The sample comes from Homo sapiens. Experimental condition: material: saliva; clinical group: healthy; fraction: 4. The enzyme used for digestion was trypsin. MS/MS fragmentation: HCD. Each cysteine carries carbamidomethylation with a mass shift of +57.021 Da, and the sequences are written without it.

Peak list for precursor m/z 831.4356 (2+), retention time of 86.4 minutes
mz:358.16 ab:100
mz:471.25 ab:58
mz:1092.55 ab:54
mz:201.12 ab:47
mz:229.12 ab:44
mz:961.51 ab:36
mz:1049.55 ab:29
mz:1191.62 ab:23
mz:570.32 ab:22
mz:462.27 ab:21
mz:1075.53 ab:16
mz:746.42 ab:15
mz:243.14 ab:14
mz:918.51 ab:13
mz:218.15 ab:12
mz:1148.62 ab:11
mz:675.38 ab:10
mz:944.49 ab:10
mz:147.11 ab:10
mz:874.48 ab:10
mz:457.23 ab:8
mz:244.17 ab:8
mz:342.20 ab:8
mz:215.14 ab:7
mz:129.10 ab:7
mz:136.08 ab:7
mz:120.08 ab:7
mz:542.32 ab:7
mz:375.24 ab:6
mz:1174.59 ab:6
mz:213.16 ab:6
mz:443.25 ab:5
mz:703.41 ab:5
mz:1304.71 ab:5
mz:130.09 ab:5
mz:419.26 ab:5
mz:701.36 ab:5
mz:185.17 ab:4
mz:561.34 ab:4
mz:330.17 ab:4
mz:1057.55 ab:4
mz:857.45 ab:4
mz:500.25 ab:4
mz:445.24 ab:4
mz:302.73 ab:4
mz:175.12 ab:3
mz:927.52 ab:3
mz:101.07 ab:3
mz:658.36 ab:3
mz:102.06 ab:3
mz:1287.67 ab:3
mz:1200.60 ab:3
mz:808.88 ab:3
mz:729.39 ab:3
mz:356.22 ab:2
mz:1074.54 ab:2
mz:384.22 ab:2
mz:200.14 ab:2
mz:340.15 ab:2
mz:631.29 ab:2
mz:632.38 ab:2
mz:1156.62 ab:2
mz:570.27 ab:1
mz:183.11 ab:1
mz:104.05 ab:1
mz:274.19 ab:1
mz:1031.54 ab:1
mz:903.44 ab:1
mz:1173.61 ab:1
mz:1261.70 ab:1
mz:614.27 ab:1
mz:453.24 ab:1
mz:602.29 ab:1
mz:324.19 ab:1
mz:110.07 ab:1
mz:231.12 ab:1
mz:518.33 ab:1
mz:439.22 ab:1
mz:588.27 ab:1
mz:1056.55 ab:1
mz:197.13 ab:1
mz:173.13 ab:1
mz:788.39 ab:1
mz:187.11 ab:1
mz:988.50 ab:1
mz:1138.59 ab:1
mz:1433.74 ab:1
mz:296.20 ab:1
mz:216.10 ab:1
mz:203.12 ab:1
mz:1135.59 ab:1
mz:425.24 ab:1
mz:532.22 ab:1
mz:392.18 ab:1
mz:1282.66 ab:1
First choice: DIELVMSQANVSR(cit)AK (confidence 0.99)
Modified residues: citrullination on R13
Precursor error: +6.8 ppm
Explained intensity: 81%
Protein's organism: Homo sapiens
Fragment annotation: [(358.16, "b3"), (471.25, "b4"), (1092.55, "y10"), (201.12, "a2"), (229.12, "b2"), (961.51, "y9"), (1191.62, "y11"), (570.32, "b5"), (462.27, "y4"), (1075.53, "y10-NH3"), (746.42, "y7"), (243.14, "internal IE"), (218.15, "y2"), (675.38, "y6"), (944.49, "y9-NH3"), (147.11, "y1"), (874.48, "y8"), (342.20, "internal ELV"), (215.14, "internal IE-CO"), (129.10, "y1-H2O"), (542.32, "a5"), (375.24, "y3"), (1174.59, "y11-NH3"), (213.16, "internal LV"), (443.25, "a4"), (1304.71, "y12"), (130.09, "y1-NH3"), (701.36, "b6"), (185.17, "internal LV-CO"), (561.34, "y5"), (330.17, "a3"), (857.45, "y8-NH3"), (445.24, "y4-NH3"), (101.07, "immonium Q"), (658.36, "y6-NH3"), (102.06, "immonium E"), (1287.67, "y12-NH3"), (1200.60, "b11"), (729.39, "y7-NH3"), (356.22, "internal IEL"), (1074.54, "y10-H2O"), (200.14, "y2-H2O"), (340.15, "b3-H2O"), (104.05, "immonium M"), (1173.61, "y11-H2O"), (453.24, "b4-H2O"), (324.19, "internal ELV-H2O"), (231.12, "internal VM"), (788.39, "b7"), (187.11, "internal VS"), (1433.74, "y13"), (216.10, "internal SQ"), (203.12, "internal VM-CO")]